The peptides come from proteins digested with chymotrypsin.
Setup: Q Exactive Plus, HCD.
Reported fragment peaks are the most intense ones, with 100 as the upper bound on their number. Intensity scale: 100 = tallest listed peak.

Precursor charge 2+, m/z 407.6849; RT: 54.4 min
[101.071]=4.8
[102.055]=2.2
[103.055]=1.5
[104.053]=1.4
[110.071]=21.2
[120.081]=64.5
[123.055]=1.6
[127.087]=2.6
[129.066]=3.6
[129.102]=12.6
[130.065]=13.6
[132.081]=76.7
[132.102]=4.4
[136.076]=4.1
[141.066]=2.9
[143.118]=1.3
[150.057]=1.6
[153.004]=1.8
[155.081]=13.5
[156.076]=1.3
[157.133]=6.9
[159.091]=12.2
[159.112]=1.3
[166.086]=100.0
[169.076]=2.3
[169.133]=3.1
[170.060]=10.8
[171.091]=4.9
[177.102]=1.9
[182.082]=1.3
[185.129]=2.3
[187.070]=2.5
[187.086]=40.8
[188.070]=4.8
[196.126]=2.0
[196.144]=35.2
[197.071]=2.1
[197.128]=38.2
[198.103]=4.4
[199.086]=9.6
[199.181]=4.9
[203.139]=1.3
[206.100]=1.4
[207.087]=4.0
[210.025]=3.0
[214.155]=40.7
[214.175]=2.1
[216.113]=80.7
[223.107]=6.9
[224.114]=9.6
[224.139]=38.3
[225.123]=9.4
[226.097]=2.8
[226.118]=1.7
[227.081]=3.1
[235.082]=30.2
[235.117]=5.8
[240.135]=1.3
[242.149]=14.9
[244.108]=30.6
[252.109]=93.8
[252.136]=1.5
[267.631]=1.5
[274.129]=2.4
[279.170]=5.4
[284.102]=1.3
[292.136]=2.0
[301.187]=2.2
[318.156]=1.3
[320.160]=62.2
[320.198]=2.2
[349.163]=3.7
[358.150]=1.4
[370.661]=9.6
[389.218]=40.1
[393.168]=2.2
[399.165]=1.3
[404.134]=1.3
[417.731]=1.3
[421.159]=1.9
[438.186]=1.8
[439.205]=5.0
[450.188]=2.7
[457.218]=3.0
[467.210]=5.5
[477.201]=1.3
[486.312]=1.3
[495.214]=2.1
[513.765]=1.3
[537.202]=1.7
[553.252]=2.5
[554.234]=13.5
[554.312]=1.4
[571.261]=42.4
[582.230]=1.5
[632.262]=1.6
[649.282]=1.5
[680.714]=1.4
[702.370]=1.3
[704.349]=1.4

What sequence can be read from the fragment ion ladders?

The precursor m/z of 407.6849 at charge 2+ translates to a neutral mass of 813.355 Da.

y ladder as read from the C-terminus, with water plus a proton (19.018) as the base:
y1 166.086: +147.068 = F
y2 223.107: +57.021 = G
y3 320.160: +97.053 = P
y4 457.218: +137.058 = H
y5 571.261: +114.043 = N
From the last y ion up to MH+: 243.10 = a mass that would fit D + Q, or E + N, or G + W

The b ladder begins at 1.007 (a proton) and is read from the N-terminus:
b2 244.108: +243.101 = a mass that would fit D + Q, or E + N, or G + W
b3 358.150: +114.042 = N
b4 495.214: +137.064 = H
b6 649.282: +154.068 = a mass that would fit G + P
Step from the final b ion to the whole peptide (MH+ - H2O): 147.07 = F

Putting the steps together: <gap 243.101>NHPGF. This is not a full sequence.

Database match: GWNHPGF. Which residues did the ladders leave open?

GW weighs 243.101, for the gap of 243.101.
The peptide's calculated mass is 813.356 Da.

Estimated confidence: secure
Matched peaks:
166.086  y1+ +F
223.107  y2+ +G
320.160  y3+ +P
457.218  y4+ +H
571.261  y5+ +N
244.108  b2+ +GW
358.150  b3+ +N
495.214  b4+ +H
649.282  b6+ +PG
439.205  y4-H2O+
554.234  y5-NH3+
370.661  y6-NH3++
226.097  b2-H2O+
477.201  b4-H2O+
632.262  b6-NH3+
216.113  a2+
349.163  int(NHP)
438.186  int(WNH)
110.071  immonium H
120.081  immonium F
159.091  immonium W